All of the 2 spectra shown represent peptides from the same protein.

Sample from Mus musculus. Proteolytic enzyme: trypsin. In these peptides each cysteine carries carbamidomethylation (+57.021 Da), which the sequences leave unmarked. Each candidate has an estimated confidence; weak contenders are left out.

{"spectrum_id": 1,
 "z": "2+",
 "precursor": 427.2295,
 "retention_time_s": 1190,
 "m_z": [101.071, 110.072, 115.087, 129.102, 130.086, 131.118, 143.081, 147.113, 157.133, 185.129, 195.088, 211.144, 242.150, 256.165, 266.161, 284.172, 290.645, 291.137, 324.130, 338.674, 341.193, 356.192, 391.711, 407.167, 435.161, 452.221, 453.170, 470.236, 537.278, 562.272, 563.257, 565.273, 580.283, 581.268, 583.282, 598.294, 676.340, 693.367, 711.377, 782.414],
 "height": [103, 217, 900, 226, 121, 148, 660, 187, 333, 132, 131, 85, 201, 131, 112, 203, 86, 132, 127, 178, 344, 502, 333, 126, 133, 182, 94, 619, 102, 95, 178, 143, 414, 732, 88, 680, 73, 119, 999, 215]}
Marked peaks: 101.07 -> Q immonium | 110.07 -> H immonium | 115.09 -> a2 | 129.10 -> y1-H2O | 130.09 -> y1-NH3 | 143.08 -> b2 | 147.11 -> y1 | 157.13 -> internal-AL-CO | 185.13 -> internal-AL | 195.09 -> internal-GH | 242.15 -> internal-LQ | 256.17 -> b3 | 266.16 -> y2-H2O | 284.17 -> y2 | 290.65 -> y5-H2O++ | 291.14 -> y5-NH3++ | 324.13 -> internal-EGH | 341.19 -> y3 | 356.19 -> y6++ | 391.71 -> y7++ | 452.22 -> y4-H2O | 470.24 -> y4 | 580.28 -> y5-H2O | 581.27 -> y5-NH3 | 598.29 -> y5 | 693.37 -> y6-H2O | 711.38 -> y6 | 782.41 -> y7
Candidate: AALQEGHK (prob. 99%)

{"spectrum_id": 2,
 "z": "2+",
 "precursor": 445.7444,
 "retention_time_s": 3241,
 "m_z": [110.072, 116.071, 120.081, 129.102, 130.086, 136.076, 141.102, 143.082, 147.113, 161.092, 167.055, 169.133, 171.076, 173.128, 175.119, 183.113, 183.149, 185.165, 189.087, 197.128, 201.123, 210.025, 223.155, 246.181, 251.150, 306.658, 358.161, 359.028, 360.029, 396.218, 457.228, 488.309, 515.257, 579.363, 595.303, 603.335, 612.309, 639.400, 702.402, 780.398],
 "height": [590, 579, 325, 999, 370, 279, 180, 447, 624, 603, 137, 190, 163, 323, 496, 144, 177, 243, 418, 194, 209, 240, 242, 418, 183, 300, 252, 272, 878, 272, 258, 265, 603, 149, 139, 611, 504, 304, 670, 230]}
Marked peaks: 129.10 -> y1-H2O | 130.09 -> y1-NH3 | 147.11 -> y1 | 161.09 -> a2 | 171.08 -> b2-H2O | 189.09 -> b2 | 246.18 -> y2 | 358.16 -> internal-DLE | 457.23 -> internal-VDLE | 488.31 -> y4 | 603.34 -> y5 | 702.40 -> y6
Candidate: STVDLEVK (prob. 99%)

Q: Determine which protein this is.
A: Large neutral amino acids transporter small subunit 4 (Slc43a2, Q8CGA3).

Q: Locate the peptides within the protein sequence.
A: AALQEGHK (286-293), STVDLEVK (297-304).

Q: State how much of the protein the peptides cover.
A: 16 of its 568 residues (3%).